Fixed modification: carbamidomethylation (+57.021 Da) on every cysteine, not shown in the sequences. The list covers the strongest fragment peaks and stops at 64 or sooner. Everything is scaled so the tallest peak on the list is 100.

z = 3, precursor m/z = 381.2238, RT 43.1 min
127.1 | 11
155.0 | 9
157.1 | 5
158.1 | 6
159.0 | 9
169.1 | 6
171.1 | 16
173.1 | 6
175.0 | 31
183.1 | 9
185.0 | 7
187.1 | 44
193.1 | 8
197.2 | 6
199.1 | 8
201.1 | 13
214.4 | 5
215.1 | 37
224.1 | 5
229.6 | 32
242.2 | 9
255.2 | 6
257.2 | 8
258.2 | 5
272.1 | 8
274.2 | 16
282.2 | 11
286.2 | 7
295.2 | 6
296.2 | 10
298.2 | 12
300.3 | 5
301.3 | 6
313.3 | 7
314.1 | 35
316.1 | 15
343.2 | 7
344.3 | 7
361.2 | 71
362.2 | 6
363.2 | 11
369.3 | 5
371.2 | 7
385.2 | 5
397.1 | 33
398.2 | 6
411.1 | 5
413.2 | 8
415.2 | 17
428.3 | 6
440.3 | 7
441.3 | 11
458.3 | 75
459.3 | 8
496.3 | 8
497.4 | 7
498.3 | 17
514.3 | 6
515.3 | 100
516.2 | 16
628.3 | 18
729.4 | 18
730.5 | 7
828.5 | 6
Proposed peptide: VDVVTLGPSVR
Estimated confidence: 99%
Elemental formula: C50H88N14O16 | Bonds covered: 9 of 10 | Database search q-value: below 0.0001 | Neutral mass: 1140.650 Da | Residues the ladder does not order: V1-D2
Ions assigned: {"515.3": "y5", "458.3": "y4", "361.2": "y3", "187.1": "a2", "215.1": "b2", "314.1": "b3 or b6++", "229.6": "y4++", "175.0": "y1", "729.4": "y7", "628.3": "y6", "415.2": "y8++", "498.3": "y5-NH3", "516.2": "y5 iso1", "274.2": "y2", "441.3": "y4-NH3", "296.2": "b3-H2O", "496.3": "b5-H2O", "413.2": "b4", "459.3": "y4 iso1", "257.2": "y2-NH3", "286.2": "a3", "730.5": "y7 iso1", "440.3": "y4-H2O", "828.5": "y8", "197.2": "b2-H2O", "362.2": "y3 iso1", "514.3": "b5", "157.1": "y1-H2O", "385.2": "a4"}

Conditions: The sample is from Arabidopsis thaliana. Sample conditions: treatment: CLE45 peptide; material: roots; dose: 20 nM; time: 3 h treatment; extract: anti-GFP immunoprecipitate, gel lane 15-250 kDa. Protease for the digest: trypsin. The mass spectrometer used for acquisition was Orbitrap Fusion. Expect fragment mass errors of up to 0.5 m/z.